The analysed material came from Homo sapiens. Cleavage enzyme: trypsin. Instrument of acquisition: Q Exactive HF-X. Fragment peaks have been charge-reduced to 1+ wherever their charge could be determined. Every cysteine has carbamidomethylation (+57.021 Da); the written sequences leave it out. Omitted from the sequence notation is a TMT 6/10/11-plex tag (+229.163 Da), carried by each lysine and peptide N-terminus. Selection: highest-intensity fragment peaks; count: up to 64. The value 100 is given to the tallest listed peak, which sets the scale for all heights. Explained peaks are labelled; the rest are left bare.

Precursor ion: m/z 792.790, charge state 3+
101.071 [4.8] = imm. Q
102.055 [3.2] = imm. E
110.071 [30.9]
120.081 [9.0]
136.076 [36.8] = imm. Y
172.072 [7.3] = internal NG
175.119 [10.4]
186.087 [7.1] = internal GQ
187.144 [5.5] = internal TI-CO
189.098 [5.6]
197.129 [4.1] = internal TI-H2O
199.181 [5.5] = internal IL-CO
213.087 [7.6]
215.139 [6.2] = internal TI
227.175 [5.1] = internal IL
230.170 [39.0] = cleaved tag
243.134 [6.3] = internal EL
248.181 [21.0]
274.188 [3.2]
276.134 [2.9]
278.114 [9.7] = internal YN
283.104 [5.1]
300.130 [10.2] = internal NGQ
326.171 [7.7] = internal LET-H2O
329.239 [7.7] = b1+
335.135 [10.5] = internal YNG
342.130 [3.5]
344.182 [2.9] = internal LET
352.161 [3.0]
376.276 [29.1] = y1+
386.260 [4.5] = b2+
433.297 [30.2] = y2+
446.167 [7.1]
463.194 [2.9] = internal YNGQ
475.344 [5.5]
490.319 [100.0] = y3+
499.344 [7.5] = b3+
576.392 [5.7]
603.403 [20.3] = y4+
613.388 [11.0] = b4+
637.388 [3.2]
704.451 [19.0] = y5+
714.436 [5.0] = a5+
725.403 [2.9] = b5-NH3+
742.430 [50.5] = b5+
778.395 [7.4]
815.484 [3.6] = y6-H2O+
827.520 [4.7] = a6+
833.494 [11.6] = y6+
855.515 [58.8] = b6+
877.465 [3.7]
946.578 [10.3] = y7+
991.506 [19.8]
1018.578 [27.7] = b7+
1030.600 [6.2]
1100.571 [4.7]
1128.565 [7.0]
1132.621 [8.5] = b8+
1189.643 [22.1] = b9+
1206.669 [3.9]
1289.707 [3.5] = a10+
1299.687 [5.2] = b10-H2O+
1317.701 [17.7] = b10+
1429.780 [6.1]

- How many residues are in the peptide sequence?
  18 residues long.

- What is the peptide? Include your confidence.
  VGLNELYNGQILETIGGK, secure, 99%

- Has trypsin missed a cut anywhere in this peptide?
  There are none.